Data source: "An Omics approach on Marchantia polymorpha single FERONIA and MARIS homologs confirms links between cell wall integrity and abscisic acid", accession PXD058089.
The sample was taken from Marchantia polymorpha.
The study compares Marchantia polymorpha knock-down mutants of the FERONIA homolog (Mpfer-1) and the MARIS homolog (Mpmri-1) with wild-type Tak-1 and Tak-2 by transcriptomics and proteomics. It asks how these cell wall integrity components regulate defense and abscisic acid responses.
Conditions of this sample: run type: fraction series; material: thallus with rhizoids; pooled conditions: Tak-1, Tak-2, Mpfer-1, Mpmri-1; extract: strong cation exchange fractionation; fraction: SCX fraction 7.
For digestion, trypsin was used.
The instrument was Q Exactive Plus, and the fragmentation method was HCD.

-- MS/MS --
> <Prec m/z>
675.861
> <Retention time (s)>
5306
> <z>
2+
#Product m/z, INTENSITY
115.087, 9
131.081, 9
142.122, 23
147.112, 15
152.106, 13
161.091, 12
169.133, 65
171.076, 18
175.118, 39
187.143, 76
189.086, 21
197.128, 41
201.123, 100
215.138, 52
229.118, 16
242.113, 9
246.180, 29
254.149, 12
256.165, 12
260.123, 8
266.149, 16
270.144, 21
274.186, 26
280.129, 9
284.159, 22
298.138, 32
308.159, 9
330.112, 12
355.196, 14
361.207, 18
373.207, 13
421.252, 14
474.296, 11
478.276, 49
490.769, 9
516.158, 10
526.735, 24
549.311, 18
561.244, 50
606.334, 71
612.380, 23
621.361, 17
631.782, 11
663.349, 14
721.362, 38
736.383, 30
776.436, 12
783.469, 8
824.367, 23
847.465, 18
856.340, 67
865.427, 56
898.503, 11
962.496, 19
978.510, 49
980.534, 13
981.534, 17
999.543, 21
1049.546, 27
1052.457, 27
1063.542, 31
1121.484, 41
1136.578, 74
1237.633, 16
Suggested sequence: LTSALEDFLDVK (prob. 99%)
Modifications: none; Elemental formula: C61H99N13O21; Share of listed intensity explained: 34%; Source protein: Cytochrome c-type biogenesis protein H TPR domain-containing protein (AXG93_2528s1230, A0A176WNM6); Protein positions: 441-452
Identified fragments: y1 at 147.112, a2 at 187.143, b2-H2O at 197.128, b2 at 215.138, TSA-H2O internal at 242.113, y2 at 246.180, TSA internal at 260.123, b3-H2O at 284.159, b4-H2O at 355.196, y3 at 361.207, b4 at 373.207, y5 at 621.361, y6 at 736.383, y7 at 865.427, y8 at 978.510, y9 at 1049.546, y10 at 1136.578, y11 at 1237.633
Likely co-fragmented peptide: STVTDALEM(ox)LVR, charge 2, m/z 675.85; its peaks: y1 at 175.118, b2 at 189.086, y2 at 274.186, y5 at 663.349, y7 at 847.465, y8 at 962.496, y9 at 1063.542